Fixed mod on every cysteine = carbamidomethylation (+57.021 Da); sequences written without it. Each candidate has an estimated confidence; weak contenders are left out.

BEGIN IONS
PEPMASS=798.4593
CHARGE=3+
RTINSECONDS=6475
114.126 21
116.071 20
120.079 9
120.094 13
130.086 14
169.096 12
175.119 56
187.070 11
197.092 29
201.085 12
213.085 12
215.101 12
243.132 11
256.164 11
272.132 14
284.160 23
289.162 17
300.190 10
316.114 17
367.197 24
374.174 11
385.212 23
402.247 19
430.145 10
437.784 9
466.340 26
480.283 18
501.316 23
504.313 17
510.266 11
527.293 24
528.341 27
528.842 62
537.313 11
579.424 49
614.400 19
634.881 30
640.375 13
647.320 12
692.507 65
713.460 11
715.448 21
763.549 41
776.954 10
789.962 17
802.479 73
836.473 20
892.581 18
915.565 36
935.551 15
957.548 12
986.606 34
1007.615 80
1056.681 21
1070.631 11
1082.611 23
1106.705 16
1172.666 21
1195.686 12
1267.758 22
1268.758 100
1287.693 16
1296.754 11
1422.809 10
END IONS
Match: K(+28.03)PLVIIAEDVDGEALSTLVLNR
Match confidence: fairly confident, 85%
Runners-up: nothing close
Modifications: dimethylation on K1
Molecular formula: C107H185N27O34
Theoretical neutral mass: 2392.3577 Da
Explained intensity: 45%
Bond coverage: 17 of 21
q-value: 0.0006
Species: Mus musculus
Residues whose order the peaks leave open: K1-V4, G12-E13
Annotated peaks: 175.119 y1, 187.070 int. GE, 289.162 y2, 316.114 int. AED, 402.247 y3, 466.340 b4, 501.316 y4, 504.313 b9 2+, 579.424 b5, 614.400 y5, 692.507 b6, 715.448 y6, 763.549 b7, 802.479 y7, 892.581 b8, 915.565 y8, 986.606 y9, 1007.615 b9, 1172.666 y11, 1287.693 y12

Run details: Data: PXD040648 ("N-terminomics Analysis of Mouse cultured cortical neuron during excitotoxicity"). Species of origin: Mus musculus. Conditions of this sample: strain: C57BL/6; material: primary cortical neurons (embryonic, 7 days in vitro); medium: neurobasal medium with B27; extract: N-terminal peptide enrichment (TAILS); fraction: fraction 2. enzyme=trypsin. Spectra were acquired by HCD fragmentation; the instrument was LTQ Orbitrap.